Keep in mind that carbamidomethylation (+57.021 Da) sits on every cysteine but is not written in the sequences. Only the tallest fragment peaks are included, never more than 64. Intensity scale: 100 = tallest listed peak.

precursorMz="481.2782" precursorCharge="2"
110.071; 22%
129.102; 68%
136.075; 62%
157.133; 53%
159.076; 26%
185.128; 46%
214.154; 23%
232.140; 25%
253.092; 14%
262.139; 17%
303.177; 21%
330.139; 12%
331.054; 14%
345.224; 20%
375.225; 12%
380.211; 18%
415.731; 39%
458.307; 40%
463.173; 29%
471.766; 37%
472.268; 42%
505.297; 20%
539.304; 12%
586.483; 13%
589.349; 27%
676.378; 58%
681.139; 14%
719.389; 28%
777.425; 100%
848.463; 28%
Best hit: IATSMLLGR [firm, 99%]
Modifications: none | Monoisotopic mass: 960.5426 Da | Explained intensity: 53% | Bond coverage: 7 of 8 | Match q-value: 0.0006 | Protein: Phosphoesterase PA-phosphatase related protein (MSMEI_0618, I7G3N2) | Protein positions: 424-432 | Taxon: Mycolicibacterium smegmatis | Neutral mass: 960.542 Da | Residues whose order the peaks leave open: G8-R9
Fragment assignments:
110.071; 22% "none"
129.102; 68% "none"
136.075; 62% "none"
157.133; 53% "a2"
159.076; 26% "none"
185.128; 46% "b2"
214.154; 23% "none"
232.140; 25% "y2"
253.092; 14% "none"
262.139; 17% "none"
303.177; 21% "none"
330.139; 12% "none"
331.054; 14% "none"
345.224; 20% "y3"
375.225; 12% "none"
380.211; 18% "y7-18^2"
415.731; 39% "y8-18^2"
458.307; 40% "y4"
463.173; 29% "none"
471.766; 37% "none"
472.268; 42% "precursor-18^2"
505.297; 20% "none"
539.304; 12% "none"
586.483; 13% "none"
589.349; 27% "y5"
676.378; 58% "y6"
681.139; 14% "none"
719.389; 28% "none"
777.425; 100% "y7"
848.463; 28% "y8"

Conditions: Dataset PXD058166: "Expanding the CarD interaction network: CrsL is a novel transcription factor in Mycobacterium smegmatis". Origin (species): Mycolicibacterium smegmatis. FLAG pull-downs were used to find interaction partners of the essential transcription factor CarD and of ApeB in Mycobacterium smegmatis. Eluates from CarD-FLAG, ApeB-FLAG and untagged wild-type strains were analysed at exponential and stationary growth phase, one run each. The protease here was trypsin. Instrument = Orbitrap Fusion Lumos; fragmentation = HCD.